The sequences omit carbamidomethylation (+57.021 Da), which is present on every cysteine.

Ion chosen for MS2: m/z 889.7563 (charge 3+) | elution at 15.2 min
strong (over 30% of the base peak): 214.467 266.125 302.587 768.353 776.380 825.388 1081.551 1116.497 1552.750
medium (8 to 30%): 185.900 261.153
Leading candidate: HQGLASSSYNAPGQSTAGPHSSNVANK
Estimated confidence: 60%
Measured neutral mass: 2666.247 Da
Peak identities:
y2: 261.153
b2: 266.125
b8: 768.353
y16 2+: 776.380
y11: 1081.551
b11: 1116.497

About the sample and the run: Sample species: Aspergillus brasiliensis CBS 101740. Proteins briefly migrated in SDS-PAGE, excised as a single band, cysteines alkylated, trypsin digested; label-free LC-MS/MS on a Q Exactive HF. Conditions of this sample: strain: CBS 101740; material: conidia; treatment: untreated control; dose: 0 J/cm2. Enzyme used for proteolysis: trypsin. Measurements were performed with Q Exactive HF as the instrument.